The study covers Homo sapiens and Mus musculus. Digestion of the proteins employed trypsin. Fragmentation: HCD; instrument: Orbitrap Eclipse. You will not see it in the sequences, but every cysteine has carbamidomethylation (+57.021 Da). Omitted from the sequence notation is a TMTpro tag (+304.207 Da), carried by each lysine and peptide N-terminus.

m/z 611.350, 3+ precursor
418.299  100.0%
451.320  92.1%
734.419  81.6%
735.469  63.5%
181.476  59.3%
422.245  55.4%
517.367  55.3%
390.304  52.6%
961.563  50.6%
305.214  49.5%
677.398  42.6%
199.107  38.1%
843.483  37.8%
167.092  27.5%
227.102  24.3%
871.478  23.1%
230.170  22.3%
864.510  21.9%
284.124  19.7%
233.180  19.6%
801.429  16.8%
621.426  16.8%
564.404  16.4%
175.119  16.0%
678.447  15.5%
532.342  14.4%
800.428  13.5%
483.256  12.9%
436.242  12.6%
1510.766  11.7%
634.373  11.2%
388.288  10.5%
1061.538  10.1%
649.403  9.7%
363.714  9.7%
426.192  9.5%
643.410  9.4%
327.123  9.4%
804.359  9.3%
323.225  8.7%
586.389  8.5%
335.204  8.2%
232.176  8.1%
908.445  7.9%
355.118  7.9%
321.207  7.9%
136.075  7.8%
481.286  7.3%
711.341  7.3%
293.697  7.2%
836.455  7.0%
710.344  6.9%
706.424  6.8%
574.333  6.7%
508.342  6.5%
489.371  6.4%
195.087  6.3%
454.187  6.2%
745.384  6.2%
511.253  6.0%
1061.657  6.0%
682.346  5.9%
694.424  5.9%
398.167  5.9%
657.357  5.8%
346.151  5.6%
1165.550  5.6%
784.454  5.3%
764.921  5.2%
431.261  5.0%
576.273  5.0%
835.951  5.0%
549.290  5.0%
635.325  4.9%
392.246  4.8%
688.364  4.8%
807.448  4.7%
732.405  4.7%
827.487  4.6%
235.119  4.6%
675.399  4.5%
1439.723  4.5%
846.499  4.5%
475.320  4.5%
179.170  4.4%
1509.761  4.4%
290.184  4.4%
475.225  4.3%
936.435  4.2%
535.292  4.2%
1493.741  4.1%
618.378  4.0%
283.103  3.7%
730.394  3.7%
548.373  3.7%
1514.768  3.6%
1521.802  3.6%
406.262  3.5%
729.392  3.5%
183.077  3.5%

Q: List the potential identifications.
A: IVCGHPEGGGLK (confidence 0.99)

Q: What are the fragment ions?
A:
m/z 167.092: GH-CO internal
m/z 195.087: GH internal
m/z 199.107: PE-CO internal
m/z 227.102: PE internal
m/z 235.119: HP internal
m/z 284.124: PEG internal
m/z 305.214: cleaved tag
m/z 355.118: CGH internal
m/z 390.304: a1
m/z 398.167: PEGGG internal
m/z 418.299: b1
m/z 436.242: b5++
m/z 451.320: y1
m/z 454.187: VCGH internal
m/z 481.286: y7++
m/z 489.371: a2
m/z 511.253: PEGGGL internal
m/z 517.367: b2
m/z 549.290: b7++
m/z 564.404: y2
m/z 621.426: y3
m/z 649.403: a3
m/z 677.398: b3
m/z 678.447: y4
m/z 706.424: a4
m/z 734.419: b4
m/z 735.469: y5
m/z 843.483: a5
m/z 846.499: y6-H2O
m/z 864.510: y6
m/z 871.478: b5
m/z 961.563: y7

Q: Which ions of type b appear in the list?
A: b1, b2, b3, b4, b5 and b7.